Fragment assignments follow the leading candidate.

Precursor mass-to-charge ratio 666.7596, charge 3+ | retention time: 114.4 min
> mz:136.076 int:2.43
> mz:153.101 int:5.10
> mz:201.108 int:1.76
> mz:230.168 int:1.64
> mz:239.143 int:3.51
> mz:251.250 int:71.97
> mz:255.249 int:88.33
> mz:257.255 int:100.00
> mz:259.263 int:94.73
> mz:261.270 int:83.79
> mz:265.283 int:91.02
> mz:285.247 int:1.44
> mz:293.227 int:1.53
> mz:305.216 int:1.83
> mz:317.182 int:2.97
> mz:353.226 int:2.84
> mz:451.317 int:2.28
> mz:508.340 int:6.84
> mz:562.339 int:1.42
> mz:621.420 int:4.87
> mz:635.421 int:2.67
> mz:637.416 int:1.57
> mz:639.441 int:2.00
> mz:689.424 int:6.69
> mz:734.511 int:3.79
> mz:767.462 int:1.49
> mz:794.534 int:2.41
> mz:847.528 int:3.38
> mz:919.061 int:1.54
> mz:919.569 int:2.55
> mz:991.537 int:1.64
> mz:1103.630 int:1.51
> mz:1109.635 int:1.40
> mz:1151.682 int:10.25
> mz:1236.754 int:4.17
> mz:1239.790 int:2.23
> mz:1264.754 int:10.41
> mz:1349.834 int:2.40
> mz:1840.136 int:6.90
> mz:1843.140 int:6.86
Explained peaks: 305.216 -> intact tag, 451.317 -> y(1), 508.340 -> y(2), 621.420 -> y(3), 689.424 -> b(7)++, 734.511 -> y(4), 794.534 -> b(2), 1151.682 -> b(5), 1236.754 -> a(6), 1264.754 -> b(6)
Rank 1: (tmtpro)-GK(tmtpro)PMELIIGK(tmtpro)
How sure: very likely
PTMs: a TMTpro tag on the N-terminus, a TMTpro tag on K2 and a TMTpro tag on K10
Calculated mass: 1997.2529 Da
Mass error: +2.0 ppm
Bonds covered: 6 of 9
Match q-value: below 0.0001
Protein: AH receptor-interacting protein (Aip, G3I3Z1)
Species: Cricetulus griseus
Neutral mass: 1997.257 Da
Stretches of unproven order: G1-K2, P3-E5

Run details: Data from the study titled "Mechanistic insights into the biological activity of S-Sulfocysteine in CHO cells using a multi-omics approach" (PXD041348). organism=Cricetulus griseus. Protease for the digest: trypsin. Recorded on timsTOF Pro.